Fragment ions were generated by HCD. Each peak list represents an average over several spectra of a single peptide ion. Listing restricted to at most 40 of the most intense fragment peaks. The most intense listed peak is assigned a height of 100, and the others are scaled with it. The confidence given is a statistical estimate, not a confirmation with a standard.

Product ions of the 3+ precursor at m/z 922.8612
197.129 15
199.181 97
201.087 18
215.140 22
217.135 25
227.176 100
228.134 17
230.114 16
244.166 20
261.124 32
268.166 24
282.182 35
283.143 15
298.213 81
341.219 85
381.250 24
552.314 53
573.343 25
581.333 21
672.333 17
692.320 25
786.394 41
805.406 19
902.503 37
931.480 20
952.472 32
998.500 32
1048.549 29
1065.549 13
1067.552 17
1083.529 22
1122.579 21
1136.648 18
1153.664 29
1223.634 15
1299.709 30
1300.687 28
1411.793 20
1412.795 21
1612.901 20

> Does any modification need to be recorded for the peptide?
Yes, the peptide bears deamidation on N16.

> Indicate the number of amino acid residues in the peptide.
The peptide is 25 residues long.

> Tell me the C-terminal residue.
K, lysine.

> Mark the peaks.
244.166 = y2 | 341.219 = y3 | 228.134 = y4²⁺ | 552.314 = y5 | 1136.648 = y10 | 1299.709 = y11 | 1412.795 = y12 | 1612.901 = y14 | 1153.664 = y21²⁺ | 227.176 = b2 | 298.213 = b3 | 199.181 = a2 | 201.087 = internal EA | 261.124 = internal YP | 282.182 = internal PIA | 381.250 = internal PIAV | 581.333 = internal PIAVEA

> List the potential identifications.
LIAYPIAVEALSLIYN[+0.9840]KDLLPNPPK [98%]

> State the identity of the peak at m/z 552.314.
The peak at m/z 552.314 is the ion y5, which here means the last 5 residues (PNPPK), charge 1+.